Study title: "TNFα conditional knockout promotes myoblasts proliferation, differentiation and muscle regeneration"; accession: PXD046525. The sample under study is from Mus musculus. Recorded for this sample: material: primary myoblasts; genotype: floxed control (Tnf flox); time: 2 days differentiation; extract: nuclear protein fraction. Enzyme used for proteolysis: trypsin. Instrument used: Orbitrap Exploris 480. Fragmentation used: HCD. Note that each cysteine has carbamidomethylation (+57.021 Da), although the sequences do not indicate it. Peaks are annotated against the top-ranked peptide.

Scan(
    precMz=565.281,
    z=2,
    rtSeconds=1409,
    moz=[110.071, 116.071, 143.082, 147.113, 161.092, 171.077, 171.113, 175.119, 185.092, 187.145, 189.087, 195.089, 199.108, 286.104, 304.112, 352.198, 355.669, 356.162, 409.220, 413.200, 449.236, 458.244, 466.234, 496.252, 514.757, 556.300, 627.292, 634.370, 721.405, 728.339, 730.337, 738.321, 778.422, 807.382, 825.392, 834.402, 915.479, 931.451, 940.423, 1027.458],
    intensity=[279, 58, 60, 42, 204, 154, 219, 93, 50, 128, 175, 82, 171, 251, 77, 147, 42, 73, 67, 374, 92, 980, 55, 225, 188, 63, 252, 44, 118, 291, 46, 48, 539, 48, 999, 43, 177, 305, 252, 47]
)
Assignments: 931.451 y8, 171.113 a2, 514.757 y9++, 199.108 b2, 466.234 y8++, 834.402 y7, 147.113 y1
First choice: TPPTSPESWK (90%)
Modified residues: none; Chemical formula: C51H76N12O17; Theoretical neutral mass: 1128.5451 Da; Backbone bonds with an ion: 4 of 9; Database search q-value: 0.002; Organism: Mus musculus; Measured neutral mass: 1128.547 Da
Probable second peptide in the scan: TSDPTMSSFR (2+), giving 175.119 y1, 189.087 b2, 304.112 b3, 409.220 y3, 496.252 y4, 627.292 y5, 728.339 y6, 825.392 y7, 940.423 y8, 1027.458 y9